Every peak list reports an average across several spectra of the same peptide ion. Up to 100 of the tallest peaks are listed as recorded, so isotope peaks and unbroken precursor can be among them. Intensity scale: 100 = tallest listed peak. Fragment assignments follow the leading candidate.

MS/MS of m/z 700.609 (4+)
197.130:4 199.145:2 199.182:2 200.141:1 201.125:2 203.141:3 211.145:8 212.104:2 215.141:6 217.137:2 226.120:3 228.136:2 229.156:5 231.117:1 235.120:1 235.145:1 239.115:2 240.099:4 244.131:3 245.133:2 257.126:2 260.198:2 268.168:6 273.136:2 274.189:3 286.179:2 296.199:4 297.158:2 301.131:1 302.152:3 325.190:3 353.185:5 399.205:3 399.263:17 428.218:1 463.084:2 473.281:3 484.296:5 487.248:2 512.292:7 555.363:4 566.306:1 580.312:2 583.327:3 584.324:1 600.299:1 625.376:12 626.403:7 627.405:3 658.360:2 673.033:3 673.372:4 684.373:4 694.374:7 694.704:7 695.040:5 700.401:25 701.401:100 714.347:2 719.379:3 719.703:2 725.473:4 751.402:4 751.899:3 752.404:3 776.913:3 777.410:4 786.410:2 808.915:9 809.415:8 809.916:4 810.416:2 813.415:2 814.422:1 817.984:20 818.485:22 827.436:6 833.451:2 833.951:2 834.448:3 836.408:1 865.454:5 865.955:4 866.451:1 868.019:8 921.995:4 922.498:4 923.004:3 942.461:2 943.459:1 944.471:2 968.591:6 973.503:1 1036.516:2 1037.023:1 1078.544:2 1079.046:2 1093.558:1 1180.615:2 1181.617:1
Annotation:
b2-H2O	197.130
y2	203.141
b2	215.141
b3-H2O	268.168
b3	286.179
b6	600.299
b7	714.347
b8	813.415
b8 13C	814.422
b9	942.461
b9 13C	943.459
b17 2+	944.471
Sequence: TLAEGQNVEFEIQDGQKGPAAVNVTAI [90%]
Mods: none
Calculated monoisotopic mass: 2798.4087 Da
Intensity explained: 6%
From protein: Cold shock-like protein CspC (cspC, P0A9Y6)
Taxon: Escherichia coli
Stretches of unproven order: T1-L2, E4-Q6, F10-K17, G18-T25, A26-I27

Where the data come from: The sample was taken from Escherichia coli. The technique used to fragment the peptides was HCD.